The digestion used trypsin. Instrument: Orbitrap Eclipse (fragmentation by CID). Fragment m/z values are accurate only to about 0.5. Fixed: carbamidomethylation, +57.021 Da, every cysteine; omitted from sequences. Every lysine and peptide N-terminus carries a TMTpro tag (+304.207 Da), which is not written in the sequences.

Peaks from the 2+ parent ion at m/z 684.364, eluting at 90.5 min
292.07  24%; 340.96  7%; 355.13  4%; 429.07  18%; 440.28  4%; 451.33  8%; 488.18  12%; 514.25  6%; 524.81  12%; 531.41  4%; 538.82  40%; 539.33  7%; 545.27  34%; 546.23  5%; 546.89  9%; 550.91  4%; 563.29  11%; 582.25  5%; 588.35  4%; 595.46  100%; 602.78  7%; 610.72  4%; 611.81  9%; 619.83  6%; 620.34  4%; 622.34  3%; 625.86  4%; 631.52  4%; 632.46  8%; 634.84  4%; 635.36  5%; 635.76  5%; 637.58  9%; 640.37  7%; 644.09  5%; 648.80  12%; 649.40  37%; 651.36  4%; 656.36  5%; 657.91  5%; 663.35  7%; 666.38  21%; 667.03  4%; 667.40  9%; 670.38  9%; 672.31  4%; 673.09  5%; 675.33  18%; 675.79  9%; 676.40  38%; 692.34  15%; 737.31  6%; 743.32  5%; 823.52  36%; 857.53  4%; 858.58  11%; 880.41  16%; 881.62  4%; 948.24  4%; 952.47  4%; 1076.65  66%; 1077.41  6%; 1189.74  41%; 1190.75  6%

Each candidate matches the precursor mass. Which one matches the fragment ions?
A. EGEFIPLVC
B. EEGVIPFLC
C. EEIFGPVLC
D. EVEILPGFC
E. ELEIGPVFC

Option C.

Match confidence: probable
Marked peaks:
  1076.65 b7
  1189.74 b8
  676.40 b3
  823.52 b4
  545.27 y5
  292.07 y2
  675.33 p-18(2+)
  880.41 b5
  692.34 y6
  488.18 y4
  563.29 b2
  1190.75 b8+i
  546.23 y5+i